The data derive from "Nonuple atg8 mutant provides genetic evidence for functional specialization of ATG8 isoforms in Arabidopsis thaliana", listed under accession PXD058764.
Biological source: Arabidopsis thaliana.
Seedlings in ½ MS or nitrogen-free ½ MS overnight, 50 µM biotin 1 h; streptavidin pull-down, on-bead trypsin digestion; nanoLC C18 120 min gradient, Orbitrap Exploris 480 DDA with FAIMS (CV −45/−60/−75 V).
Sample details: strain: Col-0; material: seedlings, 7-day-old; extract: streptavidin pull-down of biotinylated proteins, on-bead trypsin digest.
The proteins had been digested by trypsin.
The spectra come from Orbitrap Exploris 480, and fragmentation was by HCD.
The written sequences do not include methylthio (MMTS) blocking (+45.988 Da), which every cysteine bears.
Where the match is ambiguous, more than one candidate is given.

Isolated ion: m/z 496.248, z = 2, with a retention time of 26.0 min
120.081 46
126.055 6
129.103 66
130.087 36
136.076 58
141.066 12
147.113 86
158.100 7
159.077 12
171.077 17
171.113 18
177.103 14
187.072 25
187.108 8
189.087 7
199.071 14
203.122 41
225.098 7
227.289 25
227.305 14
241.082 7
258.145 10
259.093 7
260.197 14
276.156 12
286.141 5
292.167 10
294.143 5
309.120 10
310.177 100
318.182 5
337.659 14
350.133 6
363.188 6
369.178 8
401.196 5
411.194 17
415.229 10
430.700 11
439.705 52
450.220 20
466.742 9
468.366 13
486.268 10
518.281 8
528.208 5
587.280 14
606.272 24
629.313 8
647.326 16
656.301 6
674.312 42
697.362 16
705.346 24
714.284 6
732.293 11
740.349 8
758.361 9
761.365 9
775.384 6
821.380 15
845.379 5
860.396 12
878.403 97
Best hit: IGFSHSSEK
Match confidence: secure, 99%
Mods: none | Formula: C43H66N12O15 | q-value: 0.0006 | Measured neutral mass: 990.481 Da
Fragment annotation: 147.113 = y(1)+, 276.156 = y(2)+, 363.188 = y(3)+, 450.220 = y(4)+, 587.280 = y(5)+, 294.143 = y(5)++, 674.312 = y(6)+, 337.659 = y(6)++, 821.380 = y(7)+, 411.194 = y(7)++, 878.403 = y(8)+, 439.705 = y(8)++, 171.113 = b(2)+, 318.182 = b(3)+, 845.379 = b(8)+, 129.103 = y(1)-H2O+, 130.087 = y(1)-NH3+, 258.145 = y(2)-H2O+, 656.301 = y(6)-H2O+, 860.396 = y(8)-H2O+, 430.700 = y(8)-H2O++, 225.098 = int. SH, 120.081 = immonium F